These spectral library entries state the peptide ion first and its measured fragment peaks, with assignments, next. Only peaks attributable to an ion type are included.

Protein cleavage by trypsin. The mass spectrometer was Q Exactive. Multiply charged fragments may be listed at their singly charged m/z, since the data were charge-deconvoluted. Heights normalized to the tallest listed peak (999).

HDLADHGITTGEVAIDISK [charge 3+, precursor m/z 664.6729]
110.071 913 immonium H
129.102 462 y1-H2O
130.086 202 y1-NH3
147.112 269 y1
234.143 197 y2
253.091 202 b2
347.227 80 y3
430.202 80 b8 2+
462.251 110 y4
471.723 96 b9-H2O 2+
472.222 97 b9-H2O 2+ isotope
552.237 239 b5
661.301 135 a6
673.815 67 b13 2+
689.297 504 b6
746.317 999 b7
1247.558 242 b12
Confidence in the match: high